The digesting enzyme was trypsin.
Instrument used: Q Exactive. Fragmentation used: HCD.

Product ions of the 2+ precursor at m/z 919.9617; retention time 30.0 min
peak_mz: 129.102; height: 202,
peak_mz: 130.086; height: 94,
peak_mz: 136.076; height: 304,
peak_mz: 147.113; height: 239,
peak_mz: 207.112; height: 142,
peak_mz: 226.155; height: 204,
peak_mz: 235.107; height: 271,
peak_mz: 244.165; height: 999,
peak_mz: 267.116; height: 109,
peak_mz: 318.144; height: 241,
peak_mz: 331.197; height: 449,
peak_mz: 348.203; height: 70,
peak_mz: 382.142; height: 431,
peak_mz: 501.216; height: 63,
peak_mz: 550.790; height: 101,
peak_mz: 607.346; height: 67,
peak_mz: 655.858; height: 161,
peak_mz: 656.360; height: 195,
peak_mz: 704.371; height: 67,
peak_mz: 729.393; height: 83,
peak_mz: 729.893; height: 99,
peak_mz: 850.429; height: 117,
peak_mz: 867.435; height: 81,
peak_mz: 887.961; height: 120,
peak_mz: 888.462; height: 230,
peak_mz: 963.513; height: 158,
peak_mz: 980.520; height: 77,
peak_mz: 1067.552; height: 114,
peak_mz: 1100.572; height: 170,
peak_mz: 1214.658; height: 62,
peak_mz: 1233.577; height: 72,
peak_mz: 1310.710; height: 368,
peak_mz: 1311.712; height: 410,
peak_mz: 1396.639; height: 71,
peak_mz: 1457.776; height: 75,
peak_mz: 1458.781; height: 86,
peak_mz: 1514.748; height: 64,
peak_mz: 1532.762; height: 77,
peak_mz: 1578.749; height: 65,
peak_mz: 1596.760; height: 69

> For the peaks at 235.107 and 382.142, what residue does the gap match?
The peaks are 147.035 apart, matching methionine (M) with oxidation with residue mass 147.035.

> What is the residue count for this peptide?
Residues: 15.

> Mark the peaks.
147.113 y1, 244.165 y2, 331.197 y3, 607.346 y5, 850.429 y7, 963.513 y8, 1100.572 y9, 550.790 y9^2, 1310.710 y11, 655.858 y11^2, 1457.776 y12, 729.393 y12^2, 235.107 b2, 382.142 b3, 129.102 y1-H2O, 130.086 y1-NH3, 226.155 y2-H2O, 318.144 b3-CH4SO, 207.112 a2, 887.961 precursor-CH4SO^2, 348.203 PLH internal, 704.371 PLHLNE internal, 136.076 immonium Y, 656.360 y11^2 13C, 729.893 y12^2 13C, 888.462 precursor-CH4SO^2 13C, 1311.712 y11 13C, 1458.781 y12 13C

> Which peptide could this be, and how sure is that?
YAM[Oxidation]FPLHLNEYLSPK [confident, 99%]

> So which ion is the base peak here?
The peak at m/z 244.165 is y2: the last 2 residues (PK), charge 1+.

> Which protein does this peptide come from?
Uroporphyrinogen decarboxylase (URO-D) domain-containing protein (TEPIRE1_0336, U4QIK4, Tepidanaerobacter acetatoxydans), residues 264 to 278.

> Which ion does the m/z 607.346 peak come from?
The signal at m/z 607.346 is annotated y5: the last 5 residues (YLSPK), charge 1+.